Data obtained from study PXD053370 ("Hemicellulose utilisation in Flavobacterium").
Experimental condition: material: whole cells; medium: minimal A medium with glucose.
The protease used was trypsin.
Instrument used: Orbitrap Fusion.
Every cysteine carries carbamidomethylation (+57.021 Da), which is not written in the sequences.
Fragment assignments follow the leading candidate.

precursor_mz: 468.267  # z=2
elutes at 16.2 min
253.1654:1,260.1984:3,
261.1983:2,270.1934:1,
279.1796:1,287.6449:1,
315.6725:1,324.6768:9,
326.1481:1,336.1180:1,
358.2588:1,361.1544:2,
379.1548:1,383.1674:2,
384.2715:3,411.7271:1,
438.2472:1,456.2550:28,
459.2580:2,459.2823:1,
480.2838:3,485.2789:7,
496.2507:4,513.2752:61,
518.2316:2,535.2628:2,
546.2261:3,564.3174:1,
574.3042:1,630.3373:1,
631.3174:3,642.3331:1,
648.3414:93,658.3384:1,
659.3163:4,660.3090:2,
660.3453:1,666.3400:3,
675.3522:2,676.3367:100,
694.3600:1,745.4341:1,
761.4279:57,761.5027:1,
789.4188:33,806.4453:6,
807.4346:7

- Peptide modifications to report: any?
  Negative.

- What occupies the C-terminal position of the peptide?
  Lysine (K).

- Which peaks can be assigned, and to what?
  y2 at 260.1984, y4 at 480.2838, y6 at 666.3400, y7++ at 411.7271, b2 at 270.1934, b4 at 456.2550, b5 at 513.2752, b6 at 676.3367, b7 at 789.4188, y6-H2O at 648.3414, y6-H2O++ at 324.6768, b2-NH3 at 253.1654, b4-H2O at 438.2472, b5-NH3 at 496.2507, b6-H2O at 658.3384, b6-NH3 at 659.3163, a5 at 485.2789, a7 at 761.4279, parent-H2O++ at 459.2580, DGY internal at 336.1180

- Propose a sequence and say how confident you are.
  LRADGYLK, 99%

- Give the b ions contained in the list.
  b2, b4, b5, b6 and b7.